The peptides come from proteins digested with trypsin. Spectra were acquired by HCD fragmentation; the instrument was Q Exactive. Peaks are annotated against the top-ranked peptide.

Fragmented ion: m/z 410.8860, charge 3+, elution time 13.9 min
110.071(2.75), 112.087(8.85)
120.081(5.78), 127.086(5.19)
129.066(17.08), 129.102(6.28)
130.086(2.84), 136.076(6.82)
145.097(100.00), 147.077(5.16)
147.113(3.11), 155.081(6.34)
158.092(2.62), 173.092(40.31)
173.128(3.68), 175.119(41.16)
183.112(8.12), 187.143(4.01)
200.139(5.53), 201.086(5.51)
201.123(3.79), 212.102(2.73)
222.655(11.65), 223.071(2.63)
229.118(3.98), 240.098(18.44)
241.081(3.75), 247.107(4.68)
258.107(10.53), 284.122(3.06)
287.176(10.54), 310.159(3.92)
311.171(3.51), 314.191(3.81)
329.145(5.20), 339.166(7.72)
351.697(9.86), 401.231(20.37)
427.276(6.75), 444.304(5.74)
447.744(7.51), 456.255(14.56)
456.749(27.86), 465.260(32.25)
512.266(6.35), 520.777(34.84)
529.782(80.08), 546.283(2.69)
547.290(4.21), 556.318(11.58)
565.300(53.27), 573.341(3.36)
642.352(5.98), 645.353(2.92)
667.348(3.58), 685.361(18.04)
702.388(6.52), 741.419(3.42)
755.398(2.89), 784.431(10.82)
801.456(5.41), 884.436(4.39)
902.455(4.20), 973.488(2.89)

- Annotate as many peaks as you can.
  - a2, 145.097
- y8²⁺, 529.782
- y9²⁺, 565.300
- y1, 175.119
- b2, 173.092
- y8-H2O²⁺, 520.777
- y7²⁺, 465.260
- y7-NH3²⁺, 456.749
- y6²⁺, 401.231
- internal EQ-H2O, 240.098
- y5-NH3, 685.361
- y7-H2O²⁺, 456.255
- y3²⁺, 222.655
- y4-NH3, 556.318
- y6-NH3, 784.431
- y4²⁺, 287.176
- internal EQ, 258.107
- y5²⁺, 351.697
- immonium R-NH3, 112.087
- y3-NH3, 427.276
- y5, 702.388
- b2-H2O, 155.081
- y3, 444.304
- internal AE, 201.086
- y6, 801.456
- internal AEQ, 329.145
- internal VE, 229.118
- y2-NH3, 314.191
- internal VE-CO, 201.123
- y4, 573.341
- b3-H2O, 284.122
- y1-NH3, 158.092

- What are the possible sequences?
  TAEQVEELRR (confidence 99%)

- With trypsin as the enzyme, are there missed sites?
  1; cleavage was missed after R9.

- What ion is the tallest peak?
  The ion a2 accounts for m/z 145.097: the first 2 residues (TA), charge 1+, minus CO.

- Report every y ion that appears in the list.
  y1, y3, y4, y5, y6, y7, y8 and y9.